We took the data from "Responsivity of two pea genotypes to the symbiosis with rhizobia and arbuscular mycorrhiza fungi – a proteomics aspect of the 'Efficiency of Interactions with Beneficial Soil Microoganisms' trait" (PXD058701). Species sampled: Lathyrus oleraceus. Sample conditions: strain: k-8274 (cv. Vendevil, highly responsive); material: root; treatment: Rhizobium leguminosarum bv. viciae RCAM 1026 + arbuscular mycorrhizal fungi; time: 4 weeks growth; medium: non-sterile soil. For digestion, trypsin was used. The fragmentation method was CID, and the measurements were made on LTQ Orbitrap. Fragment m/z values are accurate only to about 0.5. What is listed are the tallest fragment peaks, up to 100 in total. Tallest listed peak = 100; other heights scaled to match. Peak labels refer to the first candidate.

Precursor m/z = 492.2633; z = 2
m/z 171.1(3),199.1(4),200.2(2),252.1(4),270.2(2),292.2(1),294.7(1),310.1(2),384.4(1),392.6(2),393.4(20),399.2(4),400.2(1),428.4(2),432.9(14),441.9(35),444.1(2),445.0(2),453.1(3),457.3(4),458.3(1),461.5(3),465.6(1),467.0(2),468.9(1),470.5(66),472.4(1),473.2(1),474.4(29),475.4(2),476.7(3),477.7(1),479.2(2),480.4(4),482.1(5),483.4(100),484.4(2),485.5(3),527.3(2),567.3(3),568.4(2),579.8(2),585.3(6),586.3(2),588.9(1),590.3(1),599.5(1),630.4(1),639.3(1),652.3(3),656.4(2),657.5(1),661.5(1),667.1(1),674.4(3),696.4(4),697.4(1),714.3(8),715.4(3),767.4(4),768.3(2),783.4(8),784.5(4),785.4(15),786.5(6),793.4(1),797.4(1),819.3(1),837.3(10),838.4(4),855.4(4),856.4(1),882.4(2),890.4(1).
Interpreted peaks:
- 310.1: y(2) +YK
- 457.3: y(3) +F
- 585.3: y(4) +K
- 714.3: y(5) +E
- 785.4: y(6) +A
- 393.4: y(6)^2
- 441.9: y(7)^2 +P
- 199.1: b(2) +TP
- 270.2: b(3) +A
- 399.2: b(4) +E
- 674.4: b(6) +KF
- 837.3: b(7) +Y
- 567.3: y(4)-18
- 696.4: y(5)-18
- 767.4: y(6)-18
- 432.9: y(7)-18^2
- 252.1: b(3)-18
- 171.1: a(2)
- 483.4: precursor-18^2
- 400.2: b(4) iso1
- 458.3: y(3) iso1
- 586.3: y(4) iso1
- 697.4: y(5)-18 iso1
- 715.4: y(5) iso1
- 768.3: y(6)-18 iso1
- 786.5: y(6) iso1
- 838.4: b(7) iso1
Peptide call: TPAEKFYK 99%
Modified residues: none | Matched intensity: 59% | Cleavages seen: 7 of 7 | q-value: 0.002 | Protein: Bet v I/Major latex protein domain-containing protein (KIW84_044616, A0A9D4XGP8) | Protein's organism: Pisum sativum | Observed mass: 982.512 Da | Stretches of unproven order: none